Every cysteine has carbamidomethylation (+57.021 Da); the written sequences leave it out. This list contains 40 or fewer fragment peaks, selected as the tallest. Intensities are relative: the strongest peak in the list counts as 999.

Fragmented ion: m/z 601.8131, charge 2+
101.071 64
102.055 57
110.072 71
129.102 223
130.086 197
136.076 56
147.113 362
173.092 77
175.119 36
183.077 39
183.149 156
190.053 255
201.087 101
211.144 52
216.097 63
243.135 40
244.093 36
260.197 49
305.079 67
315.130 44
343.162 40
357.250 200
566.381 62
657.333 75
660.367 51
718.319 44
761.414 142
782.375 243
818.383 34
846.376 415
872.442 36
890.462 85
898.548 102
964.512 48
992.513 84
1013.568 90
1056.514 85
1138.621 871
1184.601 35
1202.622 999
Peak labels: 147.113 = y(1)+ +K; 260.197 = y(2)+ +I; 357.250 = y(3)+ +P; 898.548 = y(8)+; 1013.568 = y(9)+ +D; 190.053 = b(1)+ +(+42.01)-M(+15.99); 305.079 = b(2)+ +D; 718.319 = b(6)+; 846.376 = b(7)+ +Q; 1056.514 = b(9)+ +PI; 129.102 = y(1)-H2O+; 130.086 = y(1)-NH3+; 782.375 = b(7)-CH4SO+; 992.513 = b(9)-CH4SO+; 818.383 = a(7)+; 1202.622 = p+; 101.071 = immonium Q
Leading candidate: (+42.01)-M(+15.99)DASRVQPIK
ID confidence: 0.99
Mods: acetylation on the N-terminus and oxidation on M1 | Elemental formula: C50H87N15O17S | Theoretical neutral mass: 1201.6125 Da | Mass error: -0.7 ppm | Share of listed intensity explained: 61% | From protein: Small ribosomal subunit protein eS28 (rps28, Q6PBK3) | Residues: 1-10 | Neutral mass: 1201.612 Da

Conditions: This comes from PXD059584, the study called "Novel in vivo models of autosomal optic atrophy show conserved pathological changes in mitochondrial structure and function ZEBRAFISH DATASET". The analysed material came from Danio rerio. Sample conditions: material: larval heads. Proteins were digested with trypsin. Instrument used: Q Exactive. Note that fragments of known charge are reported as if singly charged.